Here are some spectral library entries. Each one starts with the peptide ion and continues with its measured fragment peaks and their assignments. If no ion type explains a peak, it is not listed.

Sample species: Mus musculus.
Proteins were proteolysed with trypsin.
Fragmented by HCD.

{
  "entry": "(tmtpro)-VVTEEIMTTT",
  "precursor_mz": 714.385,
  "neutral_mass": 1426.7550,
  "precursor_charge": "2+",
  "msms": {"203.10": [148, "y2-H2O"], "205.10": [16, "int MT-CO"], "213.09": [22, "int TE-H2O"], "215.08": [35, "int MT-H2O"], "221.11": [59, "y2"], "231.10": [15, "int TE"], "233.10": [38, "int MT"], "241.08": [11, "int EE-H2O"], "259.09": [52, "int EE"], "304.15": [22, "y3-H2O"], "322.16": [12, "y3"], "360.14": [26, "int TEE"], "376.29": [12, "a1"], "404.28": [93, "b1"], "435.19": [18, "y4-H2O"], "503.35": [136, "b2"], "586.39": [36, "b3-H2O"], "604.40": [82, "b3"], "705.45": [13, "a4"], "733.44": [235, "b4"], "834.49": [51, "a5"], "844.47": [24, "b5-H2O"], "862.48": [1000, "b5"], "947.57": [47, "a6"], "957.56": [13, "b6-H2O"], "975.57": [512, "b6"], "1106.61": [151, "b7"], "1189.64": [28, "b8-H2O"], "1207.65": [34, "b8"]}
}
How sure: secure, 99%

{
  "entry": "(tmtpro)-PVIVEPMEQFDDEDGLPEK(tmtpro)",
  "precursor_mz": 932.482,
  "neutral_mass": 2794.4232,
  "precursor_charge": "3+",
  "msms": {"120.08": [45, "F immonium"], "199.11": [20, "int EP-CO"], "201.11": [26, "int PM-CO"], "227.10": [12, "int EP"], "229.10": [38, "int PM"], "240.10": [24, "int EQ-H2O"], "245.08": [20, "int DE"], "258.11": [21, "int EQ"], "261.09": [18, "int ME"], "263.10": [13, "int FD"], "305.21": [33, "tag ion"], "339.21": [69, "y3^2+"], "340.13": [18, "int EPM-H2O"], "358.14": [63, "int EPM"], "360.10": [14, "int DDE"], "378.13": [27, "int FDD"], "391.16": [17, "int QFD"], "417.12": [13, "int DEDG"], "451.32": [192, "y1"], "473.34": [48, "a2"], "486.20": [91, "int PMEQ"], "501.34": [141, "b2"], "507.17": [17, "int FDDE"], "580.36": [66, "y2"], "586.42": [34, "a3"], "614.42": [254, "b3"], "659.40": [17, "y3-H2O"], "677.41": [1000, "y3"], "685.49": [14, "a4"], "713.49": [309, "b4"], "748.30": [28, "int PMEQFD"], "790.50": [22, "y4"], "814.54": [31, "a5"], "842.53": [693, "b5"], "847.52": [53, "y5"], "939.58": [14, "b6"], "962.55": [34, "y6"], "1070.62": [71, "b7"], "1171.68": [17, "a8"], "1199.66": [95, "b8"], "1321.65": [20, "y9"], "1327.73": [65, "b9"], "1474.80": [19, "b10"], "1475.79": [20, "b10 isotope"], "1589.83": [19, "b11"]}
}
How sure: secure, 99%

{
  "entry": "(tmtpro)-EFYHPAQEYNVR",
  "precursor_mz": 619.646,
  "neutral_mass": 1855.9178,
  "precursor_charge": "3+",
  "msms": {"136.08": [657, "Y immonium"], "175.12": [118, "y1"], "297.16": [145, "int PAQ"], "434.26": [198, "b1"], "441.23": [121, "b4^2+"], "488.75": [170, "y8^2+"], "551.29": [129, "y4"], "581.32": [446, "b2"], "680.34": [139, "y5"], "716.39": [164, "a3"], "744.39": [882, "b3"], "808.39": [309, "y6"], "853.45": [116, "a4"], "879.43": [354, "y7"], "881.45": [230, "b4"], "959.46": [61, "y8-NH3"], "976.48": [1000, "y8"]}
}
How sure: secure, 99%

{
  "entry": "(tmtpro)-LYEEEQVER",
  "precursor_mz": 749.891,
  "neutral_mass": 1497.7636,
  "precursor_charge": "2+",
  "msms": {"136.08": [61, "Y immonium"], "158.09": [121, "y1-NH3"], "175.12": [1000, "y1"], "287.14": [151, "y2-NH3"], "304.16": [85, "y2"], "305.21": [176, "tag ion"], "386.20": [65, "y3-NH3"], "387.15": [53, "int EEQ"], "390.30": [185, "a1"], "403.23": [86, "y3"], "418.30": [515, "b1"], "513.28": [69, "y4-H2O"], "531.29": [420, "y4"], "581.36": [235, "b2"], "660.33": [432, "y5"], "710.40": [426, "b3"], "740.88": [270, "precursor-H2O^2+"], "789.37": [411, "y6"], "811.45": [57, "a4"], "839.45": [486, "b4"], "918.41": [212, "y7"], "968.49": [484, "b5"], "1068.55": [64, "a6"], "1081.48": [811, "y8"], "1096.55": [439, "b6"], "1195.62": [202, "b7"], "1324.65": [370, "b8"]}
}
How sure: secure, 99%